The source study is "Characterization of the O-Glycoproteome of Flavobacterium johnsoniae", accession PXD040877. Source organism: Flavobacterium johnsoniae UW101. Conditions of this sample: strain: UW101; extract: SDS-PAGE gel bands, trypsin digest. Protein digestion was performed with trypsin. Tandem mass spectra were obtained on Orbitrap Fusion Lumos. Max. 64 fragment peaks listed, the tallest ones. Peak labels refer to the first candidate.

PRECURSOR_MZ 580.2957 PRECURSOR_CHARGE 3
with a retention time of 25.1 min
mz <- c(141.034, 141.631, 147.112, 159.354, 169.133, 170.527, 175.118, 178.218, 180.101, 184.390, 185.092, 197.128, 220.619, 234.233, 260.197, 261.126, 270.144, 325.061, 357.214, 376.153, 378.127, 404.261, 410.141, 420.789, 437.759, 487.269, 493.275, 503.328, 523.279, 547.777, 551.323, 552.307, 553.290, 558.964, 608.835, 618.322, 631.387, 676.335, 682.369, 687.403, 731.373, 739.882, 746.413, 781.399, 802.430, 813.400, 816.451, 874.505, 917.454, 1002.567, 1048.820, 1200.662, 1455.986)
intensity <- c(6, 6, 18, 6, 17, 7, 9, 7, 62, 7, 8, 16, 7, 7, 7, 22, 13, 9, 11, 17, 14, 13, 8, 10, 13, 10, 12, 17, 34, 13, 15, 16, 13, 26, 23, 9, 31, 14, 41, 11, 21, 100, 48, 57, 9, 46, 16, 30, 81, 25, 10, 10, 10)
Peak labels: 739.88: y12 2+, 781.40: y13-CH4SO 2+, 746.41: y6, 813.40: y13 2+, 682.37: y11 2+, 631.39: y5, 874.51: y7, 558.96: precursor-CH4SO 3+, 1002.57: y8, 608.84: y10 2+, 261.13: b2, 731.37: y12-NH3 2+, 147.11: y1, 503.33: y4, 376.15: b3, 197.13: b2-CH4SO, 551.32: y9 2+, 378.13: int DFD, 404.26: y3, 437.76: y7 2+, 493.28: y8-NH3 2+
Peptide call: IM[Oxidation]DFDVQKDQVTRK
P(correct): 0.99
Elemental formula: C74H123N21O25S | Calculated monoisotopic mass: 1737.8720 Da | Bonds covered: 12 of 13 | Protein's organism: Flavobacterium johnsoniae | Order not shown by the fragments: T12-R13